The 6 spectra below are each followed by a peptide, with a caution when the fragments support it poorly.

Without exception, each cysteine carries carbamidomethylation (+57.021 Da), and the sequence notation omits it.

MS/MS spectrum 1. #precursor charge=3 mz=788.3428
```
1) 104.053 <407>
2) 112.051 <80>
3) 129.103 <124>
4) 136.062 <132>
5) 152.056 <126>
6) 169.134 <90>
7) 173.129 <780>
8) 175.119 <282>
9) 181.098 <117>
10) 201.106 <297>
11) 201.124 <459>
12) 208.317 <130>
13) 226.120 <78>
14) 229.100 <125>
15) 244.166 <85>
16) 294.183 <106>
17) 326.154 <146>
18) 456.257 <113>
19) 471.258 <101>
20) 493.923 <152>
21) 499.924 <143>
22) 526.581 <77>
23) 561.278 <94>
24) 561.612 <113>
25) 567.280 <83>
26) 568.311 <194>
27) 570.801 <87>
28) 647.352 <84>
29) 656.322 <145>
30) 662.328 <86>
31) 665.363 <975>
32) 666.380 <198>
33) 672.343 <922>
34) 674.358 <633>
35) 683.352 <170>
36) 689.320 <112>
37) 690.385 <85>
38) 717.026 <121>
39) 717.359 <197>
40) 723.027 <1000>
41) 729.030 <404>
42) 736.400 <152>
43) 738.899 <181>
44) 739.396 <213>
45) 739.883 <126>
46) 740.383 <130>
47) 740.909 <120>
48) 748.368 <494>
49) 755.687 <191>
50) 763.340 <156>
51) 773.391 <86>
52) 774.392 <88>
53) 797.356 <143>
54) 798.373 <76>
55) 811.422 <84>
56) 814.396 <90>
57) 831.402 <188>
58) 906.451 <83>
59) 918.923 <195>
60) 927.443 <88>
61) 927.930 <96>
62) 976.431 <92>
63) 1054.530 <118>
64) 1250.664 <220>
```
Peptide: SLIGDS(+79.97)DGGRSAS(+79.97)ARTPGAGSQR (prob. 45%) or SLIGDS(+79.97)DGGRS(+79.97)ASARTPGAGSQR (prob. 20%) or SLIGDS(+79.97)DGGRSASART(+79.97)PGAGSQR (prob. 15%) or something else (prob. 20%)
The peaks do not settle the modification site.
Ions assigned (first sequence):
| m/z | ion |
|---|---|
| 173.13 | a2 |
| 175.12 | y1 |
| 201.12 | b2 |
| 226.12 | PGA internal |
| 570.80 | y12-H3PO4(2+) |
| 672.34 | y7 |
| 755.69 | parent-H3PO4(3+) |
| 773.39 | y8 |
| 797.36 | b16-H3PO4(2+) |
| 798.37 | y16(2+) |
| 976.43 | y20-H3PO4(2+) |

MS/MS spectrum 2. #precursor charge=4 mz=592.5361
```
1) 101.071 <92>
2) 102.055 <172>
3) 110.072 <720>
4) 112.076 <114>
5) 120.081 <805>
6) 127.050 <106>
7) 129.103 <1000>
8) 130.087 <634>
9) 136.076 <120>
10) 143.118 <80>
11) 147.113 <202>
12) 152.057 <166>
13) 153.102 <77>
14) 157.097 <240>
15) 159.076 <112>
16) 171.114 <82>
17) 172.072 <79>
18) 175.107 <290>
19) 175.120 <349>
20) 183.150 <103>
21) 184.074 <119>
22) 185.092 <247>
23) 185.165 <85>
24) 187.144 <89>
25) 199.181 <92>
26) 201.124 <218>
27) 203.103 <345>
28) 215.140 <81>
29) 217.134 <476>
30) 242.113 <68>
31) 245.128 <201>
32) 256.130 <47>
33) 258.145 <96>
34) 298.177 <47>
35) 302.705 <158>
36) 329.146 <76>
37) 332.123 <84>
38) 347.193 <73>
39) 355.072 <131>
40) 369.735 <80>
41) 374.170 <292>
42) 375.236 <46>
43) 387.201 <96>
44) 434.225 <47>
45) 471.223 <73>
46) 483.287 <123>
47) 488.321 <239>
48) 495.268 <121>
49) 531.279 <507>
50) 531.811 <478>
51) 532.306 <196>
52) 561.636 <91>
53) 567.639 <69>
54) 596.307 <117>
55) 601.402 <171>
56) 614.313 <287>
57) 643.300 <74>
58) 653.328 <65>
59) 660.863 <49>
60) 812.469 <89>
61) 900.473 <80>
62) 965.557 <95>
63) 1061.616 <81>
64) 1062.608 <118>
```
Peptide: TTGNPFETTLIGHSAKT(+79.97)PSAEK (prob. 80%) or TTGNPFETTLIGHS(+79.97)AKTPSAEK (prob. 5%)
The peaks do not settle the modification site.
Ions assigned (first sequence):
| m/z | ion |
|---|---|
| 102.06 | imm E |
| 110.07 | imm H |
| 120.08 | imm F |
| 129.10 | y1-H2O |
| 130.09 | y1-NH3 |
| 143.12 | IG-CO internal |
| 147.11 | y1 |
| 159.08 | TG internal |
| 171.11 | IG internal |
| 172.07 | GN internal |
| 175.11 | a2 |
| 185.09 | b2-H2O |
| 187.14 | TL-CO internal |
| 203.10 | b2 |
| 215.14 | TL internal |
| 217.13 | PF-CO internal |
| 242.11 | b3-H2O |
| 245.13 | PF internal |
| 256.13 | PSA internal |
| 258.15 | y2-H2O |
| 347.19 | y3 |
| 374.17 | b4 |
| 434.23 | y4 |
| 471.22 | b5 |
| 531.28 | y5 |
| 614.31 | y6-H3PO4 |
| 660.86 | y13-H3PO4(2+) |
| 900.47 | y9-H3PO4 |

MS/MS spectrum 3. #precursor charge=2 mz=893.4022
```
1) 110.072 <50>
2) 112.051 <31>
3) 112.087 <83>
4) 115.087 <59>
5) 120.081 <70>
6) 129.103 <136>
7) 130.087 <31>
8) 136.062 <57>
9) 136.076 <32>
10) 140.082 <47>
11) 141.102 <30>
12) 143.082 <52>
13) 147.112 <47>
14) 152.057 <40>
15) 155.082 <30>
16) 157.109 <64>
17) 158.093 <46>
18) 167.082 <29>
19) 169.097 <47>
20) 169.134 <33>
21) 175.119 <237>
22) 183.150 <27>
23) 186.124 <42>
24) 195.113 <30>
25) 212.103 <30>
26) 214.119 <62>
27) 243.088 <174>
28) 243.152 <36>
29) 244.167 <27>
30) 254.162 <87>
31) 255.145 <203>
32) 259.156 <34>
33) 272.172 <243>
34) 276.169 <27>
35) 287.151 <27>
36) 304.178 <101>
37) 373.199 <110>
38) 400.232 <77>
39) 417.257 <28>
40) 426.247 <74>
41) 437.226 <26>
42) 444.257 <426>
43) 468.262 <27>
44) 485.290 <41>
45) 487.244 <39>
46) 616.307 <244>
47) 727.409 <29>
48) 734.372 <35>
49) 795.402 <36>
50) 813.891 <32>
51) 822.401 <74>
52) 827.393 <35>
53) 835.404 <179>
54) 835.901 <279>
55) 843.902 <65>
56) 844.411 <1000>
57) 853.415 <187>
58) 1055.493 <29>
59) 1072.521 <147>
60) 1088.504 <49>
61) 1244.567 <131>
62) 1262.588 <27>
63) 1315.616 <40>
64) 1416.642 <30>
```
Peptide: RFS(+79.97)NLGGGVSDGDATPR (prob. 98%)
Ions assigned:
| m/z | ion |
|---|---|
| 112.09 | imm R-NH3 |
| 120.08 | imm F |
| 157.11 | y1-H2O |
| 158.09 | y1-NH3 |
| 175.12 | y1 |
| 214.12 | GGV internal |
| 254.16 | y2-H2O |
| 255.15 | y2-NH3 |
| 272.17 | y2 |
| 287.15 | b2-NH3 |
| 304.18 | b2 |
| 373.20 | b3-H3PO4 |
| 426.25 | y4-H2O |
| 444.26 | y4 |
| 487.24 | b4-H3PO4 |
| 616.31 | y6 |
| 844.41 | parent-H3PO4(2+) |
| 1072.52 | b11-H3PO4 |
| 1088.50 | y12 |
| 1244.57 | b13-H3PO4 |
| 1315.62 | y14 |
| 1416.64 | b15-H3PO4 |

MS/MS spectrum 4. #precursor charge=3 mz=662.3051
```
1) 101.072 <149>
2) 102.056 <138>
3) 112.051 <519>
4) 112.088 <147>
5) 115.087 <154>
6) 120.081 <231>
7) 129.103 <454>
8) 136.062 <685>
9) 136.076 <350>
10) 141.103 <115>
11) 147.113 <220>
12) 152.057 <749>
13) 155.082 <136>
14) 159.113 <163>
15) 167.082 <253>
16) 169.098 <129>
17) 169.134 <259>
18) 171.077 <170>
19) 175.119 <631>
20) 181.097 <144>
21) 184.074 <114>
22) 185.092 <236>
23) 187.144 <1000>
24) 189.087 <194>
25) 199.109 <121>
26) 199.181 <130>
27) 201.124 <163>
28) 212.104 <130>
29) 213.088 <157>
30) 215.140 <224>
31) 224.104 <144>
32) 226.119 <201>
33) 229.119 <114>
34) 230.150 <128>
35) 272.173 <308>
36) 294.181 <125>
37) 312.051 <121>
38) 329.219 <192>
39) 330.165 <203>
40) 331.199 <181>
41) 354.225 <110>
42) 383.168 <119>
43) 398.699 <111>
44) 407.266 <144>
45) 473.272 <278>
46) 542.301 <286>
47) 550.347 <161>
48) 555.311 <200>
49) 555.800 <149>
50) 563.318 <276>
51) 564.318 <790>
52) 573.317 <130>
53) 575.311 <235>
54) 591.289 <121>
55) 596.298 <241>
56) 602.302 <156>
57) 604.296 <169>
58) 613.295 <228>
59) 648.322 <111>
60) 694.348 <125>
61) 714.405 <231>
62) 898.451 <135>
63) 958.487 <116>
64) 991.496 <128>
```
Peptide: TIDLTSAGST(+79.97)PSAETPAGTK (prob. 40%) or TIDLTSAGS(+79.97)TPSAETPAGTK (prob. 20%) or TIDLTS(+79.97)AGSTPSAETPAGTK (prob. 15%) or TIDLT(+79.97)SAGSTPSAETPAGTK (prob. 10%) or something else (prob. 15%)
The peaks do not settle the modification site.
Ions assigned (first sequence):
| m/z | ion |
|---|---|
| 102.06 | imm E |
| 129.10 | y1-H2O |
| 147.11 | y1 |
| 187.14 | a2 |
| 215.14 | b2 |
| 230.15 | y2-H2O |
| 330.17 | b3 |
| 473.27 | y5 |
| 958.49 | y10 |

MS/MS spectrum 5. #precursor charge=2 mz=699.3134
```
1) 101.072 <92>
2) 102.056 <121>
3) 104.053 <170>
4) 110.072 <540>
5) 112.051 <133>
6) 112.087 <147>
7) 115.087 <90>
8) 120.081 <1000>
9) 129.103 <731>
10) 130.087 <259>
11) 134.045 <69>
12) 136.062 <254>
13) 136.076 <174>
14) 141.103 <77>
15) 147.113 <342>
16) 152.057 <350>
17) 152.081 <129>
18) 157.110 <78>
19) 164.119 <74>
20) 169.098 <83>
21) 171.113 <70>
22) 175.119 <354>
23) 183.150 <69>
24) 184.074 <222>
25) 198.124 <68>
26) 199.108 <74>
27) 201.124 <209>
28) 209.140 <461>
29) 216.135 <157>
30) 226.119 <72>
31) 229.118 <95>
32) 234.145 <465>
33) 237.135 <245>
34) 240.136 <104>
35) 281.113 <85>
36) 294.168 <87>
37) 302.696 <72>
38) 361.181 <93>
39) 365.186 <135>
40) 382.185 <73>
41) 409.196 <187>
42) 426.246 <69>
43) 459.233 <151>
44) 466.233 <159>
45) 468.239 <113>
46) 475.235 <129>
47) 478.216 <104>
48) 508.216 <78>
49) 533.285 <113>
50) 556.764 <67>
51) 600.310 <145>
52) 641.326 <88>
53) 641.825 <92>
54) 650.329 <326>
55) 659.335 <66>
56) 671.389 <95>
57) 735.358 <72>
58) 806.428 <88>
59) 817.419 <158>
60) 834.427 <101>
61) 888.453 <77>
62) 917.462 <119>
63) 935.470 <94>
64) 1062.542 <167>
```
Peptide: RHDS(+79.97)LSGVTMSK (prob. 75%) or RHDSLS(+79.97)GVTMSK (prob. 20%)
The peaks do not settle the modification site.
Ions assigned (first sequence):
| m/z | ion |
|---|---|
| 104.05 | imm M |
| 110.07 | imm H |
| 112.09 | imm R-NH3 |
| 129.10 | y1-H2O |
| 130.09 | y1-NH3 |
| 147.11 | y1 |
| 216.14 | y2-H2O |
| 234.15 | y2 |
| 294.17 | b2 |
| 365.19 | y3 |
| 409.20 | b3 |
| 466.23 | y4 |
| 468.24 | b9-H3PO4(2+) |
| 478.22 | b4-H3PO4 |
| 650.33 | parent-H3PO4(2+) |
| 735.36 | b7-H3PO4 |
| 834.43 | b8-H3PO4 |
| 935.47 | b9-H3PO4 |

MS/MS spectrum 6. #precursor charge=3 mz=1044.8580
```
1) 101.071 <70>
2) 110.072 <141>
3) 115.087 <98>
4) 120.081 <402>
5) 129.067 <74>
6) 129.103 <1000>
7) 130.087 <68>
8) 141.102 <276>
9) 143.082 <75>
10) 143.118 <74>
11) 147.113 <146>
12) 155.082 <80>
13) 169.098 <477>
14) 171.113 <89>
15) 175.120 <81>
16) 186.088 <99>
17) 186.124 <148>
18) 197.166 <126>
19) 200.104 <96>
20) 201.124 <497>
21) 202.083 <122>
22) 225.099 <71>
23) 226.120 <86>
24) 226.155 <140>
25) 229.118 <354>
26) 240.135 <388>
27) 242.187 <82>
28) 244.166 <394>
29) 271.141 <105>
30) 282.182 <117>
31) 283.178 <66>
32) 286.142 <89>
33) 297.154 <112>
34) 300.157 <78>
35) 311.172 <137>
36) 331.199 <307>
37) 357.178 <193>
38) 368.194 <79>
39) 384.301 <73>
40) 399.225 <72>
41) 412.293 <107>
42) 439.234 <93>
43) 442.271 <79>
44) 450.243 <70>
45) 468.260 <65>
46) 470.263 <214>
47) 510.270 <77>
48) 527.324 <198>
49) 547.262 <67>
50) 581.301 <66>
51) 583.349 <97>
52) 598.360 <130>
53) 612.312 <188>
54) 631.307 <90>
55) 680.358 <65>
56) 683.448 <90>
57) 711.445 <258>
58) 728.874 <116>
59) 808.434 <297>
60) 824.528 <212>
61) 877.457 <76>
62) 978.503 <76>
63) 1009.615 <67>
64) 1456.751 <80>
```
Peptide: KLGLDAILGQSSTAVSNTDGKTS(+79.97)PVGSHSPK (prob. 95%)
Ions assigned:
| m/z | ion |
|---|---|
| 101.07 | imm Q |
| 110.07 | imm H |
| 129.10 | y1-H2O |
| 130.09 | y1-NH3 |
| 141.10 | b3-H2O(2+) |
| 147.11 | y1 |
| 226.12 | y4-NH3(2+) |
| 226.16 | y2-H2O |
| 242.19 | b2 |
| 244.17 | y2 |
| 282.18 | b3-NH3 |
| 286.14 | GLD internal |
| 300.16 | LDA internal |
| 331.20 | y3 |
| 357.18 | GLDA internal |
| 384.30 | a4 |
| 399.23 | LGLD internal |
| 412.29 | b4 |
| 439.23 | y9-H3PO4(2+) |
| 450.24 | y4-H2O |
| 468.26 | y4 |
| 527.32 | b5 |
| 598.36 | b6 |
| 612.31 | y6 |
| 631.31 | y12(2+) |
| 683.45 | a7 |
| 711.45 | b7 |
| 808.43 | y8 |
| 824.53 | b8 |
| 877.46 | y9-H3PO4 |
| 978.50 | y10-H3PO4 |
| 1009.62 | b10 |

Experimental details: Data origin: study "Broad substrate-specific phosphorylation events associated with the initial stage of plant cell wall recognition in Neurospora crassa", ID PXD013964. Sample: Neurospora crassa. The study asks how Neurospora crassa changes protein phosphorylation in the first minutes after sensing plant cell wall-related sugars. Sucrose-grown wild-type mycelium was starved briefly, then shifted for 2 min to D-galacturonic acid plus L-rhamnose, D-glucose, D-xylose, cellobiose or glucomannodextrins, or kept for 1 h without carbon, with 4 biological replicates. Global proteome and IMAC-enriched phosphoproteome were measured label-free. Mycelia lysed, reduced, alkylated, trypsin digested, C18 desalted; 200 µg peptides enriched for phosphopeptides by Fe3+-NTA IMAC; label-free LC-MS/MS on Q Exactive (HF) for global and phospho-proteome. Protease: trypsin.